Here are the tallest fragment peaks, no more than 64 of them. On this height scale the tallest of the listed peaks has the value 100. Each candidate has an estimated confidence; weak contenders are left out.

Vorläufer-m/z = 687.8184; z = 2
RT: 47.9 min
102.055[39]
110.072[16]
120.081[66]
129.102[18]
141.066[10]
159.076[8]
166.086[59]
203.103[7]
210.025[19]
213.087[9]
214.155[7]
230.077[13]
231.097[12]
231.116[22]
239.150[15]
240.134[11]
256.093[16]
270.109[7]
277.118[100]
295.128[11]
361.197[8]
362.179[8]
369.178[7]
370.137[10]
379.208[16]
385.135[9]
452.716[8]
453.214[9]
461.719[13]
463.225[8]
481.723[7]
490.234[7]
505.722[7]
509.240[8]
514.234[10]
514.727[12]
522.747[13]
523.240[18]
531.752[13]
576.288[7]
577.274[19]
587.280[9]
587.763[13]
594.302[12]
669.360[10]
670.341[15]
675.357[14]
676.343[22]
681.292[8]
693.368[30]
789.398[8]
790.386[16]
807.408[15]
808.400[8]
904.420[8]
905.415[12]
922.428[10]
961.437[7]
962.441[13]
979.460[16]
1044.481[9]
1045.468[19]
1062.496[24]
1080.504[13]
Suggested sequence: QLHTNVNDGTEF [firm, 99%]
Modified residues: none
Chemical formula: C58H87N17O22
Monoisotopic mass: 1373.6212 Da
Residues the ladder does not order: Q1-H3, T4-N5
Fragment assignments: 102.055 = imm. E, 110.072 = imm. H, 120.081 = imm. F, 141.066 = internal GT-H2O, 159.076 = internal GT, 166.086 = y1, 203.103 = internal TE-CO, 213.087 = internal TE-H2O, 214.155 = a2, 230.077 = internal ND, 231.097 = internal TE, 277.118 = y2-H2O, 295.128 = y2, 361.197 = b3-H2O, 362.179 = b3-NH3, 379.208 = b3, 452.716 = b8-H2O²⁺, 453.214 = b8-NH3²⁺, 461.719 = b8²⁺, 463.225 = b4-NH3, 481.723 = b9-NH3²⁺, 490.234 = b9²⁺, 531.752 = b10-H2O²⁺, 576.288 = b5-H2O, 577.274 = b5-NH3, 594.302 = b5, 675.357 = b6-H2O, 676.343 = b6-NH3, 693.368 = b6, 789.398 = b7-H2O, 790.386 = b7-NH3, 807.408 = b7, 904.420 = b8-H2O, 905.415 = b8-NH3, 922.428 = b8, 961.437 = b9-H2O, 962.441 = b9-NH3, 979.460 = b9, 1062.496 = b10-H2O, 1080.504 = b10

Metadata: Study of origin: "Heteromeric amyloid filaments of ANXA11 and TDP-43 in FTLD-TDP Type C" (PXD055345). Taxonomy: Homo sapiens. The protein sample was treated with chymotrypsin for digestion. Fragmentation by HCD; spectra measured on Q Exactive Plus.